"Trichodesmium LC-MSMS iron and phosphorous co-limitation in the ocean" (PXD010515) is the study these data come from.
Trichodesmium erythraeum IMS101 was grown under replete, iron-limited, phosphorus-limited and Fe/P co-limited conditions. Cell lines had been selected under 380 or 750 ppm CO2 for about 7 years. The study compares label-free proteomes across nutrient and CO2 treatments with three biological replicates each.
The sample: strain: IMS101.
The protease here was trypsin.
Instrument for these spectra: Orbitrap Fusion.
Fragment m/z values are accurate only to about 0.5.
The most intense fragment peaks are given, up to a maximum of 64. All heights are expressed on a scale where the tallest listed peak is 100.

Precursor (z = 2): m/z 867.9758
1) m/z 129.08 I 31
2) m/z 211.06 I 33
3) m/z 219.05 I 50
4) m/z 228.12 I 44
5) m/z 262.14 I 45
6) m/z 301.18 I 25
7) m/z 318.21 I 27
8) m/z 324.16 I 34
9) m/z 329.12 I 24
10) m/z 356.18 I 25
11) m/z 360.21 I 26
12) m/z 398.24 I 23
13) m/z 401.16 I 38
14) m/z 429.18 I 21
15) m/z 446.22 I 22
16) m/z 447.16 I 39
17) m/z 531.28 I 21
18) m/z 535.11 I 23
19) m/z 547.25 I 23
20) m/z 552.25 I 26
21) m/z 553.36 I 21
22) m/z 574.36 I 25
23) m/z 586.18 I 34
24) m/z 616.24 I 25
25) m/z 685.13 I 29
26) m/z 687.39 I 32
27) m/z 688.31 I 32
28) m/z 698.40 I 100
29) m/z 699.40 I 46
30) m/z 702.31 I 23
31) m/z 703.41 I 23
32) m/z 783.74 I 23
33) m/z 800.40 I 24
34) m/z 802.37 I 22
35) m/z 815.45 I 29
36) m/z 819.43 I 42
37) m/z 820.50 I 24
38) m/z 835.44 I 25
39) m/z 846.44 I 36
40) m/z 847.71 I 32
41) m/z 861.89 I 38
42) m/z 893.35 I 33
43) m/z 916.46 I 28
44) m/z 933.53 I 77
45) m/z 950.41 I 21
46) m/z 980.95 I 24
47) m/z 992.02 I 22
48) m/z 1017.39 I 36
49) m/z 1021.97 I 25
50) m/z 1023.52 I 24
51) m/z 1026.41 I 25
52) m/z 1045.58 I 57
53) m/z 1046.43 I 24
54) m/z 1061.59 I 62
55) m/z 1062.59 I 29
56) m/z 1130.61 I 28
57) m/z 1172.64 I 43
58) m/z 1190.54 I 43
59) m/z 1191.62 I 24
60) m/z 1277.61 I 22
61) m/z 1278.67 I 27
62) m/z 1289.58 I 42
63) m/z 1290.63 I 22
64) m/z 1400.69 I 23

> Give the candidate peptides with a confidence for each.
{"FAVQVEPEHPILIDK": 0.99}

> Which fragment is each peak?
y2 (262.14), y6 (698.40), y7 (835.44), y9 (1061.59), y9²⁺ (531.28), y10 (1190.54), y11 (1289.58), b2 (219.05), b3 (318.21), b4 (446.22), y1-H2O (129.08), y12-NH3 (1400.69), b4-NH3 (429.18), y6 13C (699.40), y9 13C (1062.59), y10 13C (1191.62), y11 13C (1290.63)